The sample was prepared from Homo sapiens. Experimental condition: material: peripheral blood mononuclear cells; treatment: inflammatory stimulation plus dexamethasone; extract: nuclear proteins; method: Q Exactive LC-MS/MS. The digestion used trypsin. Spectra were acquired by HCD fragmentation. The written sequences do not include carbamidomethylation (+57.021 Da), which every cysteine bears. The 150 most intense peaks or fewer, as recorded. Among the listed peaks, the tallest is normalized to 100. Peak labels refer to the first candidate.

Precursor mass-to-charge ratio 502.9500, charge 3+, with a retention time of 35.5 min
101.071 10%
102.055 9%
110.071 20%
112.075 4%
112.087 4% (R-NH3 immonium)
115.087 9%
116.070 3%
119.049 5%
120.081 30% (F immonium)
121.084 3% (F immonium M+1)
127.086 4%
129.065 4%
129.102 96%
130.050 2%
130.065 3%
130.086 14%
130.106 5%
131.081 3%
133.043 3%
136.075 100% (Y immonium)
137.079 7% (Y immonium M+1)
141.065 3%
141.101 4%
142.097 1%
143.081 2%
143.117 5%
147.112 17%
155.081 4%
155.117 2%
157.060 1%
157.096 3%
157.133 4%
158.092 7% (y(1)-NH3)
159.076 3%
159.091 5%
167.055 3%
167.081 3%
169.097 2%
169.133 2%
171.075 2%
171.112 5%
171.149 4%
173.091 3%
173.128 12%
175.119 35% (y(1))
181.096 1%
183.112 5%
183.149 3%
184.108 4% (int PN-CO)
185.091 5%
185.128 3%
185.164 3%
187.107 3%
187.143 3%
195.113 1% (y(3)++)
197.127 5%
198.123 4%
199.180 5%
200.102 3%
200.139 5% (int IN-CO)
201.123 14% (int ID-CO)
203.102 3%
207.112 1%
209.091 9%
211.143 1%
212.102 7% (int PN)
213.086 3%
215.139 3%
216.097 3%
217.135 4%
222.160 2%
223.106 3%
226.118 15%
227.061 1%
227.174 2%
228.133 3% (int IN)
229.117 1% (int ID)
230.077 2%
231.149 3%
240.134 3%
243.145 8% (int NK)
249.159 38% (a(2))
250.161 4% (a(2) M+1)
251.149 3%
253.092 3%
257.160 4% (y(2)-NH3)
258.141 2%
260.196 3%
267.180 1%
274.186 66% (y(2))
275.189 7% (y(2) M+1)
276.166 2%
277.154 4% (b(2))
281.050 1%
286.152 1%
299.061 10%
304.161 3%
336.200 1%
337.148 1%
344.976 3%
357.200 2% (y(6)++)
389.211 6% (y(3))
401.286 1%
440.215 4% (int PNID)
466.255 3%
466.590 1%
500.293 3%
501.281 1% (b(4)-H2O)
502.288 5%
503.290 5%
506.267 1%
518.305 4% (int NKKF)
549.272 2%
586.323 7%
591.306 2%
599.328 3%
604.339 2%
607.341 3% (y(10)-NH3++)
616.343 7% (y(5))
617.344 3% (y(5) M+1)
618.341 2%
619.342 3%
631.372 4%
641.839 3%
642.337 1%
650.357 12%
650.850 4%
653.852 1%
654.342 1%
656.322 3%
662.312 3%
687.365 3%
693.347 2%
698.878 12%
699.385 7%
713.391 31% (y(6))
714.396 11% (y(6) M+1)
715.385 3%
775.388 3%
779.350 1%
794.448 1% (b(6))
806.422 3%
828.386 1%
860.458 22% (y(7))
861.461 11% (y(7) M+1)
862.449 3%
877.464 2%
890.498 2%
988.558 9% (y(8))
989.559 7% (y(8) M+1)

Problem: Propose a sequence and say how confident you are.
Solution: YINKKFPNIDVR (highly likely, 90%)

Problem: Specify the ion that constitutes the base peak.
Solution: Ion: Y immonium. m/z: 136.075. Corresponds to the immonium ion of tyrosine.

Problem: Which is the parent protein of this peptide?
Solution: Nck-associated protein 1-like (NCKAP1L, P55160), residues 57 to 68.

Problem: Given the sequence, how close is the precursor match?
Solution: Calculated m/z: 502.9524; error: -4.8 ppm.

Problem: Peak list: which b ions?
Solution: b2 and b6.